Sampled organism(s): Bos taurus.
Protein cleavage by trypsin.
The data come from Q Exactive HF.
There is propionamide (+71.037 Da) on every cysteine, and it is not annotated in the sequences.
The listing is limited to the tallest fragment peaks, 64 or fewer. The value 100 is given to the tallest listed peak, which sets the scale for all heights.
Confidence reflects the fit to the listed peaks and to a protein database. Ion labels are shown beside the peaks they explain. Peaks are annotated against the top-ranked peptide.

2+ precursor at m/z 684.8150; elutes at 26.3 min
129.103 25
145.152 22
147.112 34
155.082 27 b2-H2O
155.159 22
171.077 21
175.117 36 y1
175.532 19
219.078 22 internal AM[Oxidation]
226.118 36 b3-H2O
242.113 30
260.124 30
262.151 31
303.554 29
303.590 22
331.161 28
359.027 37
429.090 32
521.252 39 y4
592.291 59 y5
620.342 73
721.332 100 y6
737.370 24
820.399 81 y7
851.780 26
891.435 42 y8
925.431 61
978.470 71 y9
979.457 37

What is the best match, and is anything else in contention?
ATAM[Oxidation]SAVEAATCR 99%

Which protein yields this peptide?
Pyrroline-5-carboxylate reductase 3 (PYCR3, Q58D08), residues 257 to 269.

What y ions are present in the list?
y1, y4, y5, y6, y7, y8 and y9.

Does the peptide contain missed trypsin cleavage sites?
Zero missed sites.